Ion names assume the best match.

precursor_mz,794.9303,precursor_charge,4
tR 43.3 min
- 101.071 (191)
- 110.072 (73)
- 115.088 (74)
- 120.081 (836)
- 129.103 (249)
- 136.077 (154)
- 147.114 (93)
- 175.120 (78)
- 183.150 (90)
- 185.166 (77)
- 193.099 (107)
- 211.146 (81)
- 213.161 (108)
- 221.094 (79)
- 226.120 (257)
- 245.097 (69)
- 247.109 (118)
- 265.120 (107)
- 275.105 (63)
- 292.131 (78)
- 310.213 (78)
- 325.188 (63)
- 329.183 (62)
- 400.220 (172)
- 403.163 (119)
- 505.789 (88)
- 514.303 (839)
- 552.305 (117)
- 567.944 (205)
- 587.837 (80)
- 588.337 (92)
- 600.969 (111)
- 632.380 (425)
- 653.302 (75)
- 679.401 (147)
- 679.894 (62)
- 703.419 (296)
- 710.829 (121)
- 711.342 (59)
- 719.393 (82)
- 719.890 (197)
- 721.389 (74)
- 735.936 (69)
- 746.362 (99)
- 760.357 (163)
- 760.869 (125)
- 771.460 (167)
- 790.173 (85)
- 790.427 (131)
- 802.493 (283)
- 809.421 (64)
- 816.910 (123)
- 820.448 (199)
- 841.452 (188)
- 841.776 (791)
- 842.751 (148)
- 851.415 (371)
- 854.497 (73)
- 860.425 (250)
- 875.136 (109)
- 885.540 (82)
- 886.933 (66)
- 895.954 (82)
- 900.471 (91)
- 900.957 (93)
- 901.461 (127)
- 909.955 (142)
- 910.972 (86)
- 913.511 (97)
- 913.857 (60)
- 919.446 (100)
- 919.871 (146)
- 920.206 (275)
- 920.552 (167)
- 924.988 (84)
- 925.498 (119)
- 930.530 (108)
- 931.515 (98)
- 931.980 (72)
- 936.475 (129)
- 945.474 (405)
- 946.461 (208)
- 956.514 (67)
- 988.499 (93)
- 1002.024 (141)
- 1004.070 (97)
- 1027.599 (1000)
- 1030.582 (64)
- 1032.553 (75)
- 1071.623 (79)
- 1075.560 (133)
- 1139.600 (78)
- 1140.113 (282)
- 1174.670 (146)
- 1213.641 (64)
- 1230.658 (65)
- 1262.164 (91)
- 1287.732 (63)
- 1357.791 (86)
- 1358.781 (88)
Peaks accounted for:
  147.114 y1 +K
  632.380 y5
  703.419 y6 +A
  802.493 y7 +V
  930.530 y8 +Q
  1027.599 y9 +P
  514.303 y9^2
  1174.670 y10 +F
  587.837 y10^2
  1287.732 y11 +L
  1358.781 y12 +A
  679.894 y12^2
  329.183 b3 +KEA
  400.220 b4 +A
  919.446 b8
  653.302 b11^2 +KEE
  710.829 b12^2 +D
  760.357 b13^2 +V
  816.910 b14^2 +I
  860.425 b15^2 +S
  909.955 b16^2 +V
  945.474 b17^2 +A
  1002.024 b18^2 +L
  1075.560 b19^2 +F
  129.103 y1-H2O
  913.511 y8-NH3
  505.789 y9-NH3^2
  851.415 b15-H2O^2
  900.957 b16-H2O^2
  936.475 b17-H2O^2
  790.427 p-H2O^4
  185.166 int(VI-CO)
  213.161 int(VI)
  226.120 int(PQ)
  325.188 int(PQV)
  101.071 imm(Q)
  120.081 imm(F)
  136.077 imm(Y)
  588.337 y10^2 13C
  901.461 b16-H2O^2 13C
Call: KEAAPYMQKEEDVISVALFPQVAPQFLK 0.50; alternatively KEAAPYMQKEEDVLSVALFPQVAPQFLK 0.50
Neutral mass: 3175.692 Da

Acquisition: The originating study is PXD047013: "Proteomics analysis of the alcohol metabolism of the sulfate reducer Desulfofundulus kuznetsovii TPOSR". Sampled organism(s): Desulfofundulus sp. TPOSR. Sample details: strain: TPOSR (DSM 110707); genome: GCF_011393055.1; material: cells; treatment: lactate (20 mM) as electron donor; time: mid-exponential phase. Proteins were digested with trypsin. Fragmentation: HCD; instrument: Orbitrap Exploris 480.